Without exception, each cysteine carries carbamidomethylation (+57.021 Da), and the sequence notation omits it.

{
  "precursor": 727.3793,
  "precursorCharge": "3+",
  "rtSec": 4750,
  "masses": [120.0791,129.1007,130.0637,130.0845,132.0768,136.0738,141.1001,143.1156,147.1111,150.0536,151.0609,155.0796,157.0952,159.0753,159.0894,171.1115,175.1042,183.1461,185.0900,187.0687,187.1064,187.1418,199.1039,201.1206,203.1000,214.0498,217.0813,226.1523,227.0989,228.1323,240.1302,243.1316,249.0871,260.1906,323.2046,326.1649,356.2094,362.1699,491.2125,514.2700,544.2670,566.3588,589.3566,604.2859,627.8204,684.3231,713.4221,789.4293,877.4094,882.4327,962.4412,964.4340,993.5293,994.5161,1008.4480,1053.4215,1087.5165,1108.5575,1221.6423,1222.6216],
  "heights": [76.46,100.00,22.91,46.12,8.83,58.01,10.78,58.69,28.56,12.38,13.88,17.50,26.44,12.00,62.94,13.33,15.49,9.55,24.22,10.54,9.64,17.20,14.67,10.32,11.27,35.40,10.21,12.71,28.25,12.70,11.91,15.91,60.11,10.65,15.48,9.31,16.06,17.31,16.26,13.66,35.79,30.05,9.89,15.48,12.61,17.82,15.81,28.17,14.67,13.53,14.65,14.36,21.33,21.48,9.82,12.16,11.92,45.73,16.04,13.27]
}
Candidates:
1. TM[+15.9949]LELLNQLDGFEASNKIK | 0.90
Modifications: oxidation on M2
Error: -1.6 ppm
Bonds covered: 11 of 18
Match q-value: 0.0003
Neutral mass: 2179.116 Da
Order taken from the database: T1-M2, L6-Q8, G11-F12, E13-A14, S15-K17
Fragment matches: 147.1111 is y1, 260.1906 is y2, 589.3566 is y5, 789.4293 is y7, 993.5293 is y9, 1108.5575 is y10, 1221.6423 is y11, 249.0871 is b2, 362.1699 is b3, 491.2125 is b4, 604.2859 is b5, 129.1007 is y1-H2O, 130.0845 is y1-NH3, 185.0900 is b2-CH4SO, 120.0791 is imm(F)

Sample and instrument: Species: Arabidopsis thaliana. The digest was prepared with trypsin. How were the spectra acquired? On Orbitrap Exploris 480, using HCD.